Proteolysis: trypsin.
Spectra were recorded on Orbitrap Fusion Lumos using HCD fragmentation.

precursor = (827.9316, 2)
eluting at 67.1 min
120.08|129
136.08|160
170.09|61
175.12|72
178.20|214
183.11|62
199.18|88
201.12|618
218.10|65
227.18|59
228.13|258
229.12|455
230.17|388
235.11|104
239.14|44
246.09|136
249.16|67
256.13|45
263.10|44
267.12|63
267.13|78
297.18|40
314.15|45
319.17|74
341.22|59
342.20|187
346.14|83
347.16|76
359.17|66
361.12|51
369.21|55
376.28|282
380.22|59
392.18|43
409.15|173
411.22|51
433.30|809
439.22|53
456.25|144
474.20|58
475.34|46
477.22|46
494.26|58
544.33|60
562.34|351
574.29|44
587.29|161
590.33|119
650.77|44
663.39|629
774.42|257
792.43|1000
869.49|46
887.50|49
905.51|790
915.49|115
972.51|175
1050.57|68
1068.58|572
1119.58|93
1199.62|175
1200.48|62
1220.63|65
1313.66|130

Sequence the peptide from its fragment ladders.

The precursor at m/z 827.9316, charge 2+, has a neutral mass of 1653.849 Da.

From the C-terminus, the y series, with water plus one proton (19.018) as its origin:
y1 376.28: +357.26 = K(+229.16)
y2 433.30: +57.02 = G
y3 562.34: +129.04 = E
y4 663.39: +101.05 = T
y5 792.43: +129.04 = E
y6 905.51: +113.08 = L/I
y7 1068.58: +163.07 = Y
y8 1199.62: +131.04 = M
y9 1313.66: +114.04 = N
Difference between MH+ and the last y ion: 341.20 = unidentified residues

b series, N-terminal end first, starting from the mass of a proton (1.007):
b2 229.12: +228.11 = a gap that may be D + L/I, or E + V, or M + P (this step gives no order)
b3 342.20: +113.08 = L/I
b4 456.25: +114.05 = N
b5 587.29: +131.04 = M

These singly charged ions give only part of the sequence: {228.11}LNMYLETEGK[TMT6plex]. I and L are not distinguished.

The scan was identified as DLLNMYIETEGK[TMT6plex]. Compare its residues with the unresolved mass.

Gap 228.11 -> DL (228.111)
Total: 1653.849 Da calculated, 1653.849 Da from the precursor.

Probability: 0.99
Ion assignments:
376.28	y1 +K[TMT6plex]
433.30	y2 +G
562.34	y3 +E
663.39	y4 +T
792.43	y5 +E
905.51	y6 +I
1068.58	y7 +Y
1199.62	y8 +M
1313.66	y9 +N
229.12	b2 +DL
342.20	b3 +L
456.25	b4 +N
587.29	b5 +M
544.33	y3-H2O
774.42	y5-H2O
887.50	y6-H2O
1050.57	y7-H2O
439.22	b4-NH3
201.12	a2
199.18	LL-CO internal
218.10	NM-CO internal
227.18	LL internal
228.13	LN internal
246.09	NM internal
341.22	LLN internal
359.17	LNM internal
409.15	NMY internal
136.08	immonium Y
230.17	cleaved tag